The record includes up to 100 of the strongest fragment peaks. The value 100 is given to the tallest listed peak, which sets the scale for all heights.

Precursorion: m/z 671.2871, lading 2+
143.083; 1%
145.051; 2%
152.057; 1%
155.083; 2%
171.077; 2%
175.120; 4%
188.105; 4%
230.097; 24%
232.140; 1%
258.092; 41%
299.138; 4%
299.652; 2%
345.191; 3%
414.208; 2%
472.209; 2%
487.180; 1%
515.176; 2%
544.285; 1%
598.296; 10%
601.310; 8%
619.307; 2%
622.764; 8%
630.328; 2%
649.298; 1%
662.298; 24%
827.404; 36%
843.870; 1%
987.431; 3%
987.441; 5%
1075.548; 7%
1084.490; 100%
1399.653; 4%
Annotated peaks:
- y1, 175.120
- y5, 544.285
- y6, 601.310
- y8, 827.404
- y8²⁺, 414.208
- y9, 987.431
- y10, 1084.490
- y11²⁺, 622.764
- b2, 258.092
- b4, 515.176
- a2, 230.097
- a4, 487.180
- int. GP, 155.083
- int. GPGS, 299.138
Plausible peptides:
1) PC[Carbamidomethyl]PC[Carbamidomethyl]PEGPGSQR [confident, 99%]
PTMs: carbamidomethylation on C2 and carbamidomethylation on C4
Formula: C53H84N18O19S2
Theoretical neutral mass: 1340.5602 Da
Mass error: -0.4 ppm
Bonds covered: 7 of 11
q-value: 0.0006
Source protein: Laminin subunit beta-2 (LAMB2, P55268)
Residues: 926-937
Species: Homo sapiens
Precursor neutral mass: 1340.560 Da

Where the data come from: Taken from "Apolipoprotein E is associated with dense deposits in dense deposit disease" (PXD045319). The sample comes from Homo sapiens. Experimental condition: material: laser-microdissected glomeruli (FFPE kidney biopsy); clinical group: C3 glomerulonephritis. Protein cleavage by trypsin.